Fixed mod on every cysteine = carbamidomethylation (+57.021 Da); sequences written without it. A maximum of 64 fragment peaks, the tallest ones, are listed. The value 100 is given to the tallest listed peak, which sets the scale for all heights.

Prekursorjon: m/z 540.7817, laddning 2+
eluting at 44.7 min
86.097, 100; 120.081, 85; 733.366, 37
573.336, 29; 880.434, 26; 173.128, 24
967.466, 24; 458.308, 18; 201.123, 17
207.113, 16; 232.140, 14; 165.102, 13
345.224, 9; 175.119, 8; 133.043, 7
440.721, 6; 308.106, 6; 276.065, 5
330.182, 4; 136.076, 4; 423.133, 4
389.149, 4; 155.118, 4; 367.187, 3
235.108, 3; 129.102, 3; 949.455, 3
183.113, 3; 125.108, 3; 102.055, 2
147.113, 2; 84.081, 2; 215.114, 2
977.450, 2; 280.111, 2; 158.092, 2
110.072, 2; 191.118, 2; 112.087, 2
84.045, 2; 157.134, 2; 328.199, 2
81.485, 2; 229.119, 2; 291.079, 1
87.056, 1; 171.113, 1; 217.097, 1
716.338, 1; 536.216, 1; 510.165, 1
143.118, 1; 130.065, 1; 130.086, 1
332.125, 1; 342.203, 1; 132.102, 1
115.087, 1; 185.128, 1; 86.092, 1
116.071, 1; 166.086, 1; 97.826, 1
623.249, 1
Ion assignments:
86.097,imm(L/I)
112.087,imm(R-NH3)
120.081,imm(F)
133.043,imm(C(cam))
143.118,internal-LG-CO
158.092,y1-NH3
171.113,internal-LG
173.128,a2
175.119,y1
183.113,b2-H2O
201.123,b2
207.113,internal-SF-CO
215.114,y2-NH3
217.097,internal-SF-H2O
229.119,internal-DL
232.140,y2
235.108,internal-SF
276.065,internal-CD
280.111,internal-FC-CO
308.106,internal-FC
328.199,y3-NH3
330.182,b3-H2O
342.203,internal-DLL
345.224,y3
367.187,y6 2+
389.149,internal-CDL
423.133,internal-FCD
440.721,y7 2+
458.308,y4
510.165,internal-SFCD
536.216,internal-FCDL
573.336,y5
623.249,b5
716.338,y6-NH3
733.366,y6
880.434,y7
949.455,y8-H2O
967.466,y8
Call: LSFCDLLGR
ID confidence: 99%
PTMs: only the fixed ones | Chemical formula: C47H77N13O14S | Calculated mass: 1079.5434 Da | Mass error: +5.1 ppm | Explained intensity: 89% | Protein: glutamine synthetase (Cst_c17800, L7VKV0) | Residues: 22-30 | Taxon: Thermoclostridium stercorarium | Order taken from the database: none

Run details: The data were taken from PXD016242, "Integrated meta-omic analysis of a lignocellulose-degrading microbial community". Experimental condition: organism: SEM1b microbial consortium (Ruminiclostridium thermocellum, Coprothermobacter proteolyticus, Methanothermobacter thermautotrophicus and others); material: cells from culture; medium: spruce cellulose medium; time: 38 h. Enzymatic digestion was performed using trypsin. Instrument: Q Exactive, HCD.